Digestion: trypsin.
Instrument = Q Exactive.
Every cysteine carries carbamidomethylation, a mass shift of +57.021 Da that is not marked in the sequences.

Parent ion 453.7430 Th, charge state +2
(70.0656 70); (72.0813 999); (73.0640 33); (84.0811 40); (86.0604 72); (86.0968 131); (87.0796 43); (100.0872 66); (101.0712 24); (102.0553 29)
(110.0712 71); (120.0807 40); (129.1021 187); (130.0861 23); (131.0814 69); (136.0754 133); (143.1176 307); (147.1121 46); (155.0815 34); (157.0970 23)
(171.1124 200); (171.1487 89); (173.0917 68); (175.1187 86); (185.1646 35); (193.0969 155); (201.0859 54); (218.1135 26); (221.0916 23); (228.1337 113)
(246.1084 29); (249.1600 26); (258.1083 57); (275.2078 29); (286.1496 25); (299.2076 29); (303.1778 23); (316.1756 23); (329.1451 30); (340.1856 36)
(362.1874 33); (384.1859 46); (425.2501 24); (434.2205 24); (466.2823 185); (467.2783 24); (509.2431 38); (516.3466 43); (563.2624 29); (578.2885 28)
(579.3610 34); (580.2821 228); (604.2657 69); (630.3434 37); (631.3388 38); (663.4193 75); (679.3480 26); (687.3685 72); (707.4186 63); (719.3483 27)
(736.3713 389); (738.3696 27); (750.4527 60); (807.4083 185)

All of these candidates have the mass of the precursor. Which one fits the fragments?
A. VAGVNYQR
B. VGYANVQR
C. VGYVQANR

Answer: A

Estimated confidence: almost certain
What each peak is:
72.0813,immonium V
101.0712,immonium Q
129.1021,int GV-CO
136.0754,immonium Y
143.1176,a2
157.0970,int GV
171.1124,b2
175.1187,y1
228.1337,b3
286.1496,y2-NH3
303.1778,y2
580.2821,y4
679.3480,y5
719.3483,y6-NH3
736.3713,y6
807.4083,y7